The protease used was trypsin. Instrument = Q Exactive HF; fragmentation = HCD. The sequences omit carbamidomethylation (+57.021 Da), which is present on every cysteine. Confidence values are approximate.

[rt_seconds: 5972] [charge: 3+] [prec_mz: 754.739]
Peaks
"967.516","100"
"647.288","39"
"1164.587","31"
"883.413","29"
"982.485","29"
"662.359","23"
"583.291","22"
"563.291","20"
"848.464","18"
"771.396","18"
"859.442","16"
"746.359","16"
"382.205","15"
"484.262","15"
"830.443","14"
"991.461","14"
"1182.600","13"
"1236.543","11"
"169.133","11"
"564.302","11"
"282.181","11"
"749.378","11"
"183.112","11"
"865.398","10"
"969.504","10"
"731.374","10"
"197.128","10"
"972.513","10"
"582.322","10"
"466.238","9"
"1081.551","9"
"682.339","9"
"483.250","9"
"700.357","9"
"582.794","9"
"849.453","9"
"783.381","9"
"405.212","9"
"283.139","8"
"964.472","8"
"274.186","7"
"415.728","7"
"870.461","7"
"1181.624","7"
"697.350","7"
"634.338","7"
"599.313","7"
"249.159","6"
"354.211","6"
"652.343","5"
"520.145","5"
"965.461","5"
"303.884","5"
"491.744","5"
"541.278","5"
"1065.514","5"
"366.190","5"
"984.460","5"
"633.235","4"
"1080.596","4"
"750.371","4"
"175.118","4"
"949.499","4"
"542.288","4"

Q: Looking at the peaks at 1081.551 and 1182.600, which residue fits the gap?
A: Observed 101.049, residue mass 101.048, matched to threonine (T).

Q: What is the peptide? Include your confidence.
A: GPQVTVDGEVVTLPVATGHVSVT - almost certain

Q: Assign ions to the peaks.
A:
y5	542.288
y6	599.313
y7	700.357
y8	771.396
y9	870.461
y10	967.516
y10++	484.262
y11	1080.596
b3	283.139
b4	382.205
b5	483.250
b6	582.322
b7	697.350
b9	883.413
b10	982.485
b11	1081.551
b12	1182.600
y7-H2O	682.339
y10-H2O	949.499
b9-H2O	865.398
b10-H2O	964.472
b10-NH3	965.461
b12-H2O	1164.587
a4	354.211
int. PV-CO	169.133
int. PV	197.128
int. PVATGH	563.291

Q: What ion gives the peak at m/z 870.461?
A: You are looking at y9 at m/z 870.461, which corresponds to the last 9 residues (VATGHVSVT), charge 1+.

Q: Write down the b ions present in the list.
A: b3, b4, b5, b6, b7, b9, b10, b11 and b12.

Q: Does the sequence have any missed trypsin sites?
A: No missed sites.